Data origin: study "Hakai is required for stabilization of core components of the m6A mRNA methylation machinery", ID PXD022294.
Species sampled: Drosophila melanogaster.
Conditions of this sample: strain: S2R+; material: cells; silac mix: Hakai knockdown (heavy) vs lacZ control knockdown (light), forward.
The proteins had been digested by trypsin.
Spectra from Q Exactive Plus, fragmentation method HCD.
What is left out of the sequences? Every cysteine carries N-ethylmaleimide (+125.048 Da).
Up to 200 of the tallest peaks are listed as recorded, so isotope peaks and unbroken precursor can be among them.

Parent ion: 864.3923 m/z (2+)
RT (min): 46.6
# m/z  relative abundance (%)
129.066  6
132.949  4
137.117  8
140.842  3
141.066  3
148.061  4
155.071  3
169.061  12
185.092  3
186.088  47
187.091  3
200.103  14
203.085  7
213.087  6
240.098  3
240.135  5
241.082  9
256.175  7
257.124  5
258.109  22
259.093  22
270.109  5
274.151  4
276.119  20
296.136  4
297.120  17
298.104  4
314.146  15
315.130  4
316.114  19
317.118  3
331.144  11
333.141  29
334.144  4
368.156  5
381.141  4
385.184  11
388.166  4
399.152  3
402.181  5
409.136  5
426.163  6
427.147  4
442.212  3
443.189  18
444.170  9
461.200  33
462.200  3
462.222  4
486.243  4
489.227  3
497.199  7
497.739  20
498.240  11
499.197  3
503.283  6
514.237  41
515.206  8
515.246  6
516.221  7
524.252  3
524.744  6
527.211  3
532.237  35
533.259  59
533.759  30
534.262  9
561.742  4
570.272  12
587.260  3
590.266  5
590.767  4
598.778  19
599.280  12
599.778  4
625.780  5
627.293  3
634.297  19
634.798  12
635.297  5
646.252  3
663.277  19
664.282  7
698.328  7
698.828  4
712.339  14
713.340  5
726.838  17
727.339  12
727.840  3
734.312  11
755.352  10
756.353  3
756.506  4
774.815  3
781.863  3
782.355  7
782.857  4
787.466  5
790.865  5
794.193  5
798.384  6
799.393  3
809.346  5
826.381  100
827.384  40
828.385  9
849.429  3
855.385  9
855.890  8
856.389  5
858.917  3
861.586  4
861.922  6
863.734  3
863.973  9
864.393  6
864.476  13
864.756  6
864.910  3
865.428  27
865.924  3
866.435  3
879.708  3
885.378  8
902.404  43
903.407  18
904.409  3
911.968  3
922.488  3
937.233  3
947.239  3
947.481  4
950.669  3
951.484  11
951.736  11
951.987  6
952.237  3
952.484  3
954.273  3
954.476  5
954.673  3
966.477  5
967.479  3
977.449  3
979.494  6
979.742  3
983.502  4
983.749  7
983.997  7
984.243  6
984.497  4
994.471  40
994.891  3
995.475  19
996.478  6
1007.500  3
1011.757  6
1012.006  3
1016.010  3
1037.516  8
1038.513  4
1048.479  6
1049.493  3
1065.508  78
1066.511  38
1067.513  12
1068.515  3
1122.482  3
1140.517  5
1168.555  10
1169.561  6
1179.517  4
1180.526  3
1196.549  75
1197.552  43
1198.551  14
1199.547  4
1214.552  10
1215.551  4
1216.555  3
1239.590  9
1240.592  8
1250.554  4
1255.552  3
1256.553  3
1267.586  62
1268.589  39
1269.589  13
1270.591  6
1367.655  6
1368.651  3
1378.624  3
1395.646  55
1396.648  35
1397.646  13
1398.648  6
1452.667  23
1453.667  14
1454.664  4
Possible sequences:
1) RGGNEPTNPAAMAQGQE [0.99]
Molecular formula: C68H110N24O27S
Theoretical neutral mass: 1726.7693 Da
Precursor mass error: +0.4 ppm
Explained intensity: 80%
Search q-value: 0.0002
Organism: Drosophila melanogaster
Residues whose order the peaks leave open: R1-E5, P6-T7
Peak labels:
148.061  y1
186.088  internal QG
187.091  internal QG iso1
200.103  internal AQ
203.085  internal AM
240.135  internal PAA
257.124  internal AQG
258.109  y2-H2O
259.093  y2-NH3
276.119  y2
314.146  internal QGQ
315.130  y3-H2O
316.114  y3-NH3
317.118  y3-NH3 iso1
331.144  internal MAQ
333.141  y3
334.144  y3 iso1
385.184  internal AQGQ
388.166  internal MAQG
402.181  internal AMAQ
442.212  internal PAAMA
443.189  y4-H2O
444.170  y4-NH3
461.200  y4
462.200  y4 iso1
462.222  b9++
486.243  a5
489.227  b10-NH3++
497.739  b10++
498.240  b10++ iso1
514.237  b5
515.206  y5-NH3
524.252  b11-H2O++
524.744  b11-NH3++
532.237  y5
533.259  b11++
533.759  b11++ iso1
534.262  b11++ iso2
570.272  internal PAAMAQ
590.266  b12-NH3++
590.767  b12-NH3++ iso1
598.778  b12++
599.280  b12++ iso1
599.778  b12++ iso2
625.780  b13-NH3++
634.297  b13++
634.798  b13++ iso1
635.297  b13++ iso2
646.252  y6-NH3
663.277  y6
664.282  y6 iso1
698.328  b14++
698.828  b14++ iso1
712.339  b7
713.340  b7 iso1
726.838  b15++
727.339  b15++ iso1
727.840  b15++ iso2
734.312  y7
781.863  b16-H2O++
782.355  b16-NH3++
782.857  b16-NH3++ iso1
790.865  b16++
798.384  a8
799.393  a8 iso1
826.381  b8
827.384  b8 iso1
828.385  b8 iso2
855.385  prec-H2O++
855.890  prec-H2O++ iso1
856.389  prec-H2O++ iso2
864.393  prec++
885.378  y9-NH3
902.404  y9
903.407  y9 iso1
904.409  y9 iso2
966.477  a10
967.479  a10 iso1
977.449  b10-NH3
994.471  b10
995.475  b10 iso1
996.478  b10 iso2
1037.516  a11
1038.513  a11 iso1
1048.479  b11-NH3
1065.508  b11
1066.511  b11 iso1
1067.513  b11 iso2
1068.515  b11 iso3
1168.555  a12
1169.561  a12 iso1
1179.517  b12-NH3
1180.526  b12-NH3 iso1
1196.549  b12
1197.552  b12 iso1
1198.551  b12 iso2
1199.547  b12 iso3
1214.552  y12
1215.551  y12 iso1
1216.555  y12 iso2
1239.590  a13
1240.592  a13 iso1
1250.554  b13-NH3
1267.586  b13
1268.589  b13 iso1
1269.589  b13 iso2
1270.591  b13 iso3
1367.655  a14
1368.651  a14 iso1
1378.624  b14-NH3
1395.646  b14
1396.648  b14 iso1
1397.646  b14 iso2
1398.648  b14 iso3
1452.667  b15
1453.667  b15 iso1
1454.664  b15 iso2